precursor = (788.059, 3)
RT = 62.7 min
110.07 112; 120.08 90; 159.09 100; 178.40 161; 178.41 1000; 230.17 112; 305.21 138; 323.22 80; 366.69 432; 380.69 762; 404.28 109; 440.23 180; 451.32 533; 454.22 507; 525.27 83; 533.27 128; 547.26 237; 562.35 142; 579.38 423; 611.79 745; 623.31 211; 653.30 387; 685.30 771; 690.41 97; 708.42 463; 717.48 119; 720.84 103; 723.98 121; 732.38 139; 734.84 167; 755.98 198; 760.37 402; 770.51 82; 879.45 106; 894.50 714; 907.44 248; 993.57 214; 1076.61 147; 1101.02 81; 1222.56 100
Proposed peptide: [TMTpro]-TC[Carbamidomethyl]GHFWEM[Oxidation]VWEQK[TMTpro] - 0.99
Chemical formula: C95[13C]14H158N22[15N]4O28S2; Matched intensity: 69%; Bond coverage: 10 of 12; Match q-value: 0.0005; Species: Homo sapiens; Neutral mass: 2361.155 Da; Termini: one end was not made by the enzyme; Stretches of unproven order: T1-G3
Assigned peaks: 110.07 H immonium, 120.08 F immonium, 159.09 W immonium, 305.21 intact tag, 380.69 b4++, 451.32 y1+, 454.22 b5++, 547.26 b6++, 562.35 y2-NH3+, 579.38 y2+, 611.79 b7++, 623.31 b3+, 685.30 b8++, 690.41 y3-H2O+, 708.42 y3+, 732.38 a4+, 734.84 b9++, 760.37 b4+, 879.45 a5+, 894.50 y4+, 907.44 b5+, 993.57 y5+, 1076.61 y6-CH4SO+, 1222.56 b7+

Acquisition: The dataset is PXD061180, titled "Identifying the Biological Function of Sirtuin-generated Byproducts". The sample was taken from Homo sapiens. The sample: strain: HCT116; material: cell lysate; extract: soluble fraction after 48-58 °C heat gradient; multiplexed treatments: water control, O-acetyl-ADP-ribose, ADP-ribose, nicotinamide, NAD, AMP (1 mM each). The proteins were cleaved with trypsin. The instrument was Orbitrap Fusion Lumos, and the fragmentation method was HCD.